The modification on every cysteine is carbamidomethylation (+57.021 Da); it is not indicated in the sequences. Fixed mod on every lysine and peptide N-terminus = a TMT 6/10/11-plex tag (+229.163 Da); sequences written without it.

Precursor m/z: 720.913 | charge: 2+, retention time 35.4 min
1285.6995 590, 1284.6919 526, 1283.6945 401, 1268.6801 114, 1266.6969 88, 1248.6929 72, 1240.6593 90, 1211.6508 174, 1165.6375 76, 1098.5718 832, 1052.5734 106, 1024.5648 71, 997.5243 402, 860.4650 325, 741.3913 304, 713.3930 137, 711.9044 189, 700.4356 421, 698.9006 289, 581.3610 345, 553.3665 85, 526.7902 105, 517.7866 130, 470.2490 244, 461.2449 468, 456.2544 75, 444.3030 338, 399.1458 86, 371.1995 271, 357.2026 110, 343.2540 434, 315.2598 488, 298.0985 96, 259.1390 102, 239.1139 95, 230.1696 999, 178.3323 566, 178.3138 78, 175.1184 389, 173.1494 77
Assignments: y1 at 175.1184; intact tag at 230.1696; internal TH at 239.1139; y2-NH3 at 259.1390; internal HC at 298.0985; a1 at 315.2598; b1 at 343.2540; internal THC at 399.1458; b2 at 444.3030; b6-H2O 2+ at 461.2449; b6 2+ at 470.2490; b7-H2O 2+ at 517.7866; b7 2+ at 526.7902; a3 at 553.3665; b3 at 581.3610; y6 at 700.4356; precursor-H2O 2+ at 711.9044; a4 at 713.3930; b4 at 741.3913; y7 at 860.4650; y8 at 997.5243; b7 at 1052.5734; y9 at 1098.5718; b9-H2O at 1248.6929; b9 at 1266.6969
Hits:
- ITHCPTLLTR, 0.99
Molecular formula: C60[13C]4H110N17[15N]O17S
Backbone bonds with an ion: 7 of 9
Taxon: Homo sapiens
Neutral mass: 1439.811 Da
Order taken from the database: P5-T6, L8-T9

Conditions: The sample originates from Homo sapiens. Experimental condition: material: cultured cells. Proteins were digested with trypsin. Spectra were recorded on Orbitrap Fusion Lumos using HCD fragmentation.